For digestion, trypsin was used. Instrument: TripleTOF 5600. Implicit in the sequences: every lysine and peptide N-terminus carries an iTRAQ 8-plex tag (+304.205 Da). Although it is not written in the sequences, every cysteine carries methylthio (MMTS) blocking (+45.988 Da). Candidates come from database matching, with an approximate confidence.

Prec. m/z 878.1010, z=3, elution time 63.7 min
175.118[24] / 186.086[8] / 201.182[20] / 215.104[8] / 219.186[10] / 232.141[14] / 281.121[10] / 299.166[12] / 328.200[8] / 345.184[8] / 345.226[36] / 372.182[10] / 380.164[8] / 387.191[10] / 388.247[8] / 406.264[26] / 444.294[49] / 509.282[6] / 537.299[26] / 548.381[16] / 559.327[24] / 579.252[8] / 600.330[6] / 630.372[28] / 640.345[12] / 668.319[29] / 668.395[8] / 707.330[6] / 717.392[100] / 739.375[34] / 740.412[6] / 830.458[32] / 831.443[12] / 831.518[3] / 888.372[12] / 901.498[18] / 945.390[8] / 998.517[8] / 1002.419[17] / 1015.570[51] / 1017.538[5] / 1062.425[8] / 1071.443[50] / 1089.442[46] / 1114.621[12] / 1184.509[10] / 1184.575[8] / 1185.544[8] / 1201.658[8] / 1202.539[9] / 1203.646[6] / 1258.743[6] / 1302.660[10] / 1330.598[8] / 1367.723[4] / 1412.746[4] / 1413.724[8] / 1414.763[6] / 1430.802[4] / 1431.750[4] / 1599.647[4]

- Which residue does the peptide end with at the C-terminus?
  Arginine, symbol R.

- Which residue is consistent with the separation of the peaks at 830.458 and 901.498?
  Here the gap is 71.040, a match for alanine (A) with its residue mass of 71.037.

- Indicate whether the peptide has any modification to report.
  None to report.

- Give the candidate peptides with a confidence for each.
  TMMACGGSIQTSVNALSADVLGR
ID confidence: 99%

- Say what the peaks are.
  717.392 = y7, 1015.570 = y10, 1071.443 = b8-H2O, 444.294 = y4, 1089.442 = b8, 345.226 = y3, 739.375 = b4, 830.458 = y8, 406.264 = b1, 537.299 = b2, 559.327 = y5, 175.118 = y1, 901.498 = y9, 1002.419 = b7, 232.141 = y2, 1114.621 = y11, 888.372 = b5, 640.345 = a3, 1184.509 = b9-H2O, 1202.539 = b9, 186.086 = NA internal, 215.104 = DV internal, 1201.658 = y12, 328.200 = y3-NH3, 1330.598 = b10, 945.390 = b6, 998.517 = y10-NH3, 1413.724 = y14-NH3, 1412.746 = y14-H2O

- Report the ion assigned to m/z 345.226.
  m/z 345.226 is identified as y3, representing the last 3 residues (LGR), charge 1+.

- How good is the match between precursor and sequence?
  With a calculated m/z of 878.1005, the error comes to +0.6 ppm.

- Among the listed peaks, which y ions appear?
  y1, y2, y3, y4, y5, y7, y8, y9, y10, y11 and y12.

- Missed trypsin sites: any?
  The peptide contains none.